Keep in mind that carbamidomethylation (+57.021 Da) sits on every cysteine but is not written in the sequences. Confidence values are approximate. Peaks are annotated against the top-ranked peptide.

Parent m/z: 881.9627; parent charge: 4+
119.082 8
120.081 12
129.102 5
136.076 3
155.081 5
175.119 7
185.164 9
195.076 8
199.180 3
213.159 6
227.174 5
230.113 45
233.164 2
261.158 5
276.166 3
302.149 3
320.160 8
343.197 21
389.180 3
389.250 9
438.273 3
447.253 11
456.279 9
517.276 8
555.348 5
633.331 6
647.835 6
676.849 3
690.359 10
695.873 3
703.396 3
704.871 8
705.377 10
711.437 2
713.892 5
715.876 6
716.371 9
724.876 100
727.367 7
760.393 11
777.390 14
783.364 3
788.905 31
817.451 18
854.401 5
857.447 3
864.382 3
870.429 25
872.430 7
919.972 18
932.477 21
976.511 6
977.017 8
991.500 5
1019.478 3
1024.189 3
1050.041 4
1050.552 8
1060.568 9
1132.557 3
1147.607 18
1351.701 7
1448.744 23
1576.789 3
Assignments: 120.081: immonium F, 136.076: immonium Y, 155.081: int(PG), 175.119: y1, 185.164: int(LV-CO), 199.180: int(IL-CO), 213.159: int(LV), 227.174: int(IL), 230.113: b2, 233.164: int(FL-CO), 261.158: int(FL), 276.166: y2, 302.149: int(PGF), 320.160: int(TAF), 343.197: b3, 389.180: int(YGAP), 389.250: y3, 438.273: b4-H2O, 456.279: b4, 517.276: int(PGFSK), 555.348: b5, 647.835: y11++, 704.871: b14-H2O++, 705.377: b14-H2O++ isotope, 711.437: b7, 715.876: y13-H2O++, 716.371: y13-NH3++, 724.876: y13++, 760.393: y14++, 788.905: y15++, 817.451: y7, 870.429: y16++, 919.972: y17++, 932.477: y8, 976.511: y18++, 977.017: y18++ isotope, 1050.041: y19++, 1050.552: y19++ isotope, 1060.568: y9, 1147.607: y10, 1351.701: y12, 1448.744: y13, 1576.789: y15
Proposed sequence: TQILVGVNKDEGTAFLVYGAPGFSKDNNSIITR
Certainty: 99%
PTMs: none; Mass error: -2.7 ppm; Cleavages seen: 21 of 32; Taxon: Homo sapiens

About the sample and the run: The analysed material came from Homo sapiens. Protein digestion was performed with trypsin. Note that fragmentation was by HCD.